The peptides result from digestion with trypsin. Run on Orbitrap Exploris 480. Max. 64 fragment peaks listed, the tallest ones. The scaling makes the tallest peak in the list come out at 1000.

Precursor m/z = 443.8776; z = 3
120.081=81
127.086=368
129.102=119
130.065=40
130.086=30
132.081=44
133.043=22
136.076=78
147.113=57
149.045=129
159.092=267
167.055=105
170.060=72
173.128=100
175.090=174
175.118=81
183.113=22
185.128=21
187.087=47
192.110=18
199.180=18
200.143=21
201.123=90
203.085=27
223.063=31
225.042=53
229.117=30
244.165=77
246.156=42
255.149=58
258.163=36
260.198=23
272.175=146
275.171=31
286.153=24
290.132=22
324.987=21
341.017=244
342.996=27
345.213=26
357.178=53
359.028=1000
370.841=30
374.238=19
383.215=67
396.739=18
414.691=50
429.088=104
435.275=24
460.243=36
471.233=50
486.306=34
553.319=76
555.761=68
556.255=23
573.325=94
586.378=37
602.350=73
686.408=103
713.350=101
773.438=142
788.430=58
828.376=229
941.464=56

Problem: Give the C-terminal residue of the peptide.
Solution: R = arginine.

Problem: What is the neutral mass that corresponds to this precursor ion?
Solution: 1328.611 Da, i.e. (m/z − 1.00728) × 3.

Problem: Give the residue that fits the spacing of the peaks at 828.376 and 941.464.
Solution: gap=113.088; residue=leucine or isoleucine (L/I); residue mass=113.084

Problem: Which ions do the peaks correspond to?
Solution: 133.043 immonium C(cam), 159.092 immonium W, 175.090 a2, 175.118 y1, 192.110 y3++, 203.085 b2, 246.156 y2, 357.178 y6++, 383.215 y3, 414.691 y7++, 471.233 y8++, 553.319 y5, 555.761 y9-NH3++, 713.350 y6, 828.376 y7, 941.464 y8

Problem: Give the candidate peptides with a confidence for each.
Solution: AMWIDC[Carbamidomethyl]GIHAR
How sure: high, 99%
Other contenders: none in contention
Likely also present: LSIIDTPK, charge 2, m/z 443.77; its peaks: 147.113 y1, 201.123 b2, 244.165 y2, 345.213 y3, 573.325 y5, 686.408 y6, 773.438 y7